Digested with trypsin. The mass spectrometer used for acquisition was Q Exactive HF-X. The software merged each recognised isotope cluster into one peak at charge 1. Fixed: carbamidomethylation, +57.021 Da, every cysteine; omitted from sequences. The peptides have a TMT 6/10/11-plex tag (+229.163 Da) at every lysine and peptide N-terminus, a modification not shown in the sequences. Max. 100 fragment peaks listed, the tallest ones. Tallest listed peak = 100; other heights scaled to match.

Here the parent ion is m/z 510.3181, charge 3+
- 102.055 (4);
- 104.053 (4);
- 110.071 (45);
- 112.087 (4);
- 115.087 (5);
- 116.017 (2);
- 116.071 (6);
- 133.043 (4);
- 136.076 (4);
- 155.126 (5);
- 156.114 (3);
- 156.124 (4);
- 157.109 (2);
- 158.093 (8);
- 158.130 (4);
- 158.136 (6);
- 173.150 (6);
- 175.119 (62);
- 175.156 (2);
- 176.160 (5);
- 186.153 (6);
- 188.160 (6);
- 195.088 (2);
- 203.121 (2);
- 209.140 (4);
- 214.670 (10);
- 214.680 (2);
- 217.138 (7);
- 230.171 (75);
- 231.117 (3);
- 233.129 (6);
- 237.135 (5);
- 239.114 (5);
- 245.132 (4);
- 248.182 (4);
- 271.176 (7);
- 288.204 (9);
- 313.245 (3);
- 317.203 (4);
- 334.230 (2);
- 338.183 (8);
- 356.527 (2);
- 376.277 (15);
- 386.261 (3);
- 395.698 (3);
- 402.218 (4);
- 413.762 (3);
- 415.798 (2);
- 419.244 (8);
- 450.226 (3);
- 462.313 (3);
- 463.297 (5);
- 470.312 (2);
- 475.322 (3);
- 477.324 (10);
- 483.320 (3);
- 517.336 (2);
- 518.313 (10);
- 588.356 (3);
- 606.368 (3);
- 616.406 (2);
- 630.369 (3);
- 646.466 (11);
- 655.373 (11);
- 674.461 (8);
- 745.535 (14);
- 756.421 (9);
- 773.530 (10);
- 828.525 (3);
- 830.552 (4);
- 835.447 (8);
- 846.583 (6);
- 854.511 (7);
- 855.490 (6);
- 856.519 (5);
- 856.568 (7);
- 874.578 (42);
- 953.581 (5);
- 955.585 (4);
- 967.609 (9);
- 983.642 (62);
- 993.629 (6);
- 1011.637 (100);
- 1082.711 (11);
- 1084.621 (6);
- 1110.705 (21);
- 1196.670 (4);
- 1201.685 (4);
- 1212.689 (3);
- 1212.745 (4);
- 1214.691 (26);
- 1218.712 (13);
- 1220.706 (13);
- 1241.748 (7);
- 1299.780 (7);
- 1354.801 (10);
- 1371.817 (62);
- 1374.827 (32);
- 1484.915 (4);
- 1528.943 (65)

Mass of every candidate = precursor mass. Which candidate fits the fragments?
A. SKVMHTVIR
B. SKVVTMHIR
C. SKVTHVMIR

The answer is C, SKVTHVMIR. The matched b and y ions number 9 for A, 9 for B and 15 for C.

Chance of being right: 99%
Ions assigned: 104.053 imm. M, 110.071 imm. H, 112.087 imm. R-NH3, 157.109 y1-H2O, 158.093 y1-NH3, 175.119 y1, 230.171 cleaved tag, 271.176 y2-NH3, 288.204 y2, 317.203 b1, 338.183 internal VTH, 402.218 y3-NH3, 419.244 y3, 518.313 y4, 646.466 a2, 655.373 y5, 674.461 b2, 745.535 a3, 756.421 y6, 773.530 b3, 846.583 a4, 855.490 y7, 856.568 b4-H2O, 874.578 b4, 983.642 a5, 993.629 b5-H2O, 1011.637 b5, 1082.711 a6, 1110.705 b6, 1212.745 y8, 1241.748 b7, 1528.943 p